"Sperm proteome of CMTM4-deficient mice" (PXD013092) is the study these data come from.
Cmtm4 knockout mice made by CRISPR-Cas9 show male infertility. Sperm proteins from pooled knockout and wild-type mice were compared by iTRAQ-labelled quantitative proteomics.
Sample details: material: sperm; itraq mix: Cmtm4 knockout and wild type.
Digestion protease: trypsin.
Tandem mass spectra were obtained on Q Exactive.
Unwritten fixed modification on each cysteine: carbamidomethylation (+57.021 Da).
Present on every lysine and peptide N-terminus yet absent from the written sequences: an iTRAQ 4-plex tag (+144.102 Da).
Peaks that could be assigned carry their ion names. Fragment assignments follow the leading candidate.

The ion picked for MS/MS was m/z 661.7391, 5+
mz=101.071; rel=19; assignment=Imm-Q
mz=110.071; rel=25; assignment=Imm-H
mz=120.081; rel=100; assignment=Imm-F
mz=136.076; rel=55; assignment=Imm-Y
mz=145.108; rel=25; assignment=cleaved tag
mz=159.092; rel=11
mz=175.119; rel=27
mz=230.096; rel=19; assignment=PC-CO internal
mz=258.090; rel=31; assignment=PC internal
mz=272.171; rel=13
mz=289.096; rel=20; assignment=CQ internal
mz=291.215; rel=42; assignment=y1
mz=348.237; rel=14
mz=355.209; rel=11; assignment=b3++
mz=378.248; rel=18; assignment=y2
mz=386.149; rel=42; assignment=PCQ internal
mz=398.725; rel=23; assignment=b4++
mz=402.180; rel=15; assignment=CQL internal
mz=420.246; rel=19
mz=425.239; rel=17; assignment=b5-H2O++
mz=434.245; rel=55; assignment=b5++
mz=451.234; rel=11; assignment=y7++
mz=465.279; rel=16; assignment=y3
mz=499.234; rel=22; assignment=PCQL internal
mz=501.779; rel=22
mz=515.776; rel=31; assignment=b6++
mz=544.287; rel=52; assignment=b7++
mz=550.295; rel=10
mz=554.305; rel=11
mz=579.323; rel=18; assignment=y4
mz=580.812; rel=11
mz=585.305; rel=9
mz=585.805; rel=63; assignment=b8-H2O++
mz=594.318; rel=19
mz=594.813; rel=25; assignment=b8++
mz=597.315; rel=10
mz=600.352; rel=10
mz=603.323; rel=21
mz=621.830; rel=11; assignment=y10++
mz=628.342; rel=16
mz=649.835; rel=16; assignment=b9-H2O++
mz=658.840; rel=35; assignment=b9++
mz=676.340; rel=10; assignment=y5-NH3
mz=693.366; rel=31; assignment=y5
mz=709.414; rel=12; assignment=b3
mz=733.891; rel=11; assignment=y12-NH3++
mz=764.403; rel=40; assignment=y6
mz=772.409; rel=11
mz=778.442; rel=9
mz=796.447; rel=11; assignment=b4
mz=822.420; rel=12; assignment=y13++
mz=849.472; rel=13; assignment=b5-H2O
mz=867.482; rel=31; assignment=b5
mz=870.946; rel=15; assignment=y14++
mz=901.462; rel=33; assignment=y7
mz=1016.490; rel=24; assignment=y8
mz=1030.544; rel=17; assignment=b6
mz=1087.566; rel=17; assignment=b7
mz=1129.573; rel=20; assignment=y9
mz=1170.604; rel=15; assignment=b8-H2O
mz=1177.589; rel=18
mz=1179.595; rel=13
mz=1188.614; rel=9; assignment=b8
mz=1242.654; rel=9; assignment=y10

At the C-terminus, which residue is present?
Lysine (K).

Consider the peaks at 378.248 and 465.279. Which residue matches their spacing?
Spacing 87.031 -> serine (S), residue mass 87.032.

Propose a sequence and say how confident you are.
KYESAYGTQFTPCQLLLDHANNSSK
Confidence: very strong

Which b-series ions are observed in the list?
b3, b4, b5, b6, b7, b8 and b9.

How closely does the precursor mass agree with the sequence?
The m/z should be 661.7385 in theory, so the error is +1.0 ppm.

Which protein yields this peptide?
Trifunctional enzyme subunit alpha, mitochondrial (Hadha, Q8BMS1), residues 735 to 759.

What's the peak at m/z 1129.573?
The ion y9 accounts for m/z 1129.573: the last 9 residues (LDHANNSSK), charge 1+.